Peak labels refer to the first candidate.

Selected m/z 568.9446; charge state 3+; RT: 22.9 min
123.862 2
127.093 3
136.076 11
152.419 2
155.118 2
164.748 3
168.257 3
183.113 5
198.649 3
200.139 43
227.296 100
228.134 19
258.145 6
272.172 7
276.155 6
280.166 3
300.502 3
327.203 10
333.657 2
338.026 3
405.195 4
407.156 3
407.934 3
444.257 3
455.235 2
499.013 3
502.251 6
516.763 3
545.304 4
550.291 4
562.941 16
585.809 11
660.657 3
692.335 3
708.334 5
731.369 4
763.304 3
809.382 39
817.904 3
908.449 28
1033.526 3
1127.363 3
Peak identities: 136.08 [immonium Y], 258.15 [y2-18], 276.16 [y2], 405.20 [y3], 407.16 [b3], 502.25 [y4], 550.29 [y9(2+)], 562.94 [precursor-18(3+)], 585.81 [y10(2+)], 731.37 [y12(2+)]
Interpretation: QDYQAVRNEVPEEK (almost certain, 99%)
PTMs: none
Molecular formula: C72H113N21O27
Error: +0.3 ppm
Explained intensity: 18%
Taxon: Homo sapiens
Observed mass: 1703.812 Da

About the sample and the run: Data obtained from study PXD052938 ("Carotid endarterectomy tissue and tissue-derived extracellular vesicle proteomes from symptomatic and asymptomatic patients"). Derived from Homo sapiens. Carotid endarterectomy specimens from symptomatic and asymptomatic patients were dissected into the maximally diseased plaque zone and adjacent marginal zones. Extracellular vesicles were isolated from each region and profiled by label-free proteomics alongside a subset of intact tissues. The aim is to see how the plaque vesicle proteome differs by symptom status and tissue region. The protease here was trypsin. MS2 spectra: HCD, acquired on Orbitrap Exploris 480.